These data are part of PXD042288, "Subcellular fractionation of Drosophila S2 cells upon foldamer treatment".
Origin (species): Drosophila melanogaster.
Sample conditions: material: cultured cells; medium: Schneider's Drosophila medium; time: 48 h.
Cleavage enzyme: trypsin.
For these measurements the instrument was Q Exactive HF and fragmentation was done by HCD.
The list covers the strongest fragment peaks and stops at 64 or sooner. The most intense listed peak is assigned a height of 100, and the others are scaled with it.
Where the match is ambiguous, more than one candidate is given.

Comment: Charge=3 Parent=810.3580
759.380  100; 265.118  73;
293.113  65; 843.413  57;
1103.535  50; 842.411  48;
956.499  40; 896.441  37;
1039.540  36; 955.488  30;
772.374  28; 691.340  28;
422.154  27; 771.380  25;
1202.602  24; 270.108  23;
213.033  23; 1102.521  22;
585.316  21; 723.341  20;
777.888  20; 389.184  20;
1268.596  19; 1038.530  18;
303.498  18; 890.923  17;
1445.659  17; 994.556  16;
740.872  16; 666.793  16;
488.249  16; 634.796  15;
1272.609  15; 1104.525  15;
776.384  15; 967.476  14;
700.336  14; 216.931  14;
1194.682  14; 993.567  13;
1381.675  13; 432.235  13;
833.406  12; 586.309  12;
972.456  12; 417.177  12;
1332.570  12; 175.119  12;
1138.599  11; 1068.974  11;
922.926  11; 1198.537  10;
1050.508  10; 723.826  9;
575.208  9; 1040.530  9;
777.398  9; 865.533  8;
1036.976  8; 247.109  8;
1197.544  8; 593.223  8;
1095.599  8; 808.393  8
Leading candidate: YEEYDNAVLAM[Oxidation]M[Oxidation]AHPTEAWR
Conf.: 99%
Modifications: oxidation on M11 and oxidation on M12 | Monoisotopic mass: 2428.0464 Da | Precursor error: +2.4 ppm | Explained intensity: 40% | Taxon: Drosophila melanogaster | Observed mass: 2428.052 Da
Annotated peaks: 175.119 = y1 | 432.235 = y3 | 759.380 = y6 | 896.441 = y7 | 967.476 = y8 | 1332.570 = y11 | 666.793 = y11^2+ | 1445.659 = y12 | 723.341 = y12^2+ | 808.393 = y14^2+ | 922.926 = y16^2+ | 1068.974 = y18^2+ | 293.113 = b2 | 422.154 = b3 | 1050.508 = y9-64 | 1197.544 = y10-64 | 634.796 = y11-64^2+ | 1381.675 = y12-64 | 691.340 = y12-64^2+ | 890.923 = y16-64^2+ | 1036.976 = y18-64^2+ | 265.118 = a2 | 1198.537 = y10-64 isotope